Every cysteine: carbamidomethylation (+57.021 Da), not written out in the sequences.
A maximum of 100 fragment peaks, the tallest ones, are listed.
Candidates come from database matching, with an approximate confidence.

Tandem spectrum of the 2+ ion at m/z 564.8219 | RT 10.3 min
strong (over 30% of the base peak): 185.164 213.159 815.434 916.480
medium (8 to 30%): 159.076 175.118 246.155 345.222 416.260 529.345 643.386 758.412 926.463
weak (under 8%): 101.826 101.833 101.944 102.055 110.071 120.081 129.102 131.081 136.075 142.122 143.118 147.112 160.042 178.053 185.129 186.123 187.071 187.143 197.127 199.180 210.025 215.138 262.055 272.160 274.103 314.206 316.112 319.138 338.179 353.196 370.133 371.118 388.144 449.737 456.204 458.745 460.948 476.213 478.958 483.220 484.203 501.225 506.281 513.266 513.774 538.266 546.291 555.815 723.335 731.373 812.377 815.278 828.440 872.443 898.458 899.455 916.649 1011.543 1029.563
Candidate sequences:
1) VLTGDNLAVAR	firm
Chemical formula: C48H85N15O16; Monoisotopic mass: 1127.6299 Da; Precursor error: -0.6 ppm; Share of listed intensity explained: 76%; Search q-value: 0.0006; Protein match: Magnesium-transporting ATPase, P-type 1 (DDB_G0268810, Q55EN7); Residues: 622-632; Organism: Dictyostelium discoideum; Stretches of unproven order: none
Peak assignments:
- internal-TG-28, 131.081
- internal-TG, 159.076
- y1, 175.118
- internal-LA, 185.129
- a2, 185.164
- internal-LT-28, 187.143
- internal-LT-18, 197.127
- b2, 213.159
- internal-LT, 215.138
- y2, 246.155
- internal-LTG, 272.160
- internal-TGD, 274.103
- b3, 314.206
- y3, 345.222
- internal-TGDN, 388.144
- y4, 416.260
- y9-18^2+, 449.737
- y9^2+, 458.745
- y10-18^2+, 506.281
- y5, 529.345
- precursor-18^2+, 555.815
- y6, 643.386
- y7, 758.412
- y8, 815.434
- y9-17, 899.455
- y9, 916.480
- y10, 1029.563

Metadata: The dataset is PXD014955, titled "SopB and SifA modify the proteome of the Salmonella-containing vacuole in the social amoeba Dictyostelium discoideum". The study's record names Dictyostelium discoideum and Salmonella enterica subsp. enterica serovar Typhimurium str. 14028S. Digested with trypsin. The fragmentation method was HCD, and the measurements were made on Q Exactive.